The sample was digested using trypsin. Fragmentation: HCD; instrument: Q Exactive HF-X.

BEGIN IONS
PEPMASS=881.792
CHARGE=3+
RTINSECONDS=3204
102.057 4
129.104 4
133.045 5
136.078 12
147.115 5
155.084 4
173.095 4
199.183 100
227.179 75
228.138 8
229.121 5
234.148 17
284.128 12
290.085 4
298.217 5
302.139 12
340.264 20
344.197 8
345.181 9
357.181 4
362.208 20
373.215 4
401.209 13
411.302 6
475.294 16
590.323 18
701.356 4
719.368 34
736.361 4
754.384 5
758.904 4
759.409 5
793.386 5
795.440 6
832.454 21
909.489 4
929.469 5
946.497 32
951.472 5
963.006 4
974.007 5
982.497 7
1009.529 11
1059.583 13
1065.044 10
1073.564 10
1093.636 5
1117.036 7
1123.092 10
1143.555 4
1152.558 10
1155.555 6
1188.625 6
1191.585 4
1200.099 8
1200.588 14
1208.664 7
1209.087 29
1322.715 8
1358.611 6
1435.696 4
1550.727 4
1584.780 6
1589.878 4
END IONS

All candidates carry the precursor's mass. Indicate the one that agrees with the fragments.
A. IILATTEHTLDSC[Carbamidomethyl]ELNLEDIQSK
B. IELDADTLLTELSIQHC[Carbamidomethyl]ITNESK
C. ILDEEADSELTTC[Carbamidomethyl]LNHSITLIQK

A
Matching b and y ions: 22 for A, 2 for B and 3 for C.

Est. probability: 0.99
Peak assignments: 147.115 (y1), 234.148 (y2), 362.208 (y3), 475.294 (y4), 590.323 (y5), 719.368 (y6), 832.454 (y7), 946.497 (y8), 1059.583 (y9), 1188.625 (y10), 1435.696 (y12), 1550.727 (y13), 1117.036 (y19^2), 1152.558 (y20^2), 1209.087 (y21^2), 227.179 (b2), 340.264 (b3), 411.302 (b4), 1093.636 (b10), 1208.664 (b11), 1584.780 (b14), 963.006 (b17^2), 129.104 (y1-H2O), 344.197 (y3-H2O), 345.181 (y3-NH3), 173.095 (y3-NH3^2), 701.356 (y6-H2O), 929.469 (y8-NH3), 1143.555 (y20-H2O^2), 1200.099 (y21-H2O^2), 1200.588 (y21-NH3^2), 199.183 (a2), 228.138 (internal LN), 229.121 (internal LD), 290.085 (internal C[Carbamidomethyl]E), 298.217 (internal ILA), 357.181 (internal ELN), 102.057 (Imm-E), 133.045 (Imm-C(cam))
Likely co-fragmented peptide: ATEVVQAENNPAVLEEYGLDLSKR [z=3] - 302.139 (b3), 401.209 (b4), 1322.715 (y11), 1589.878 (y14)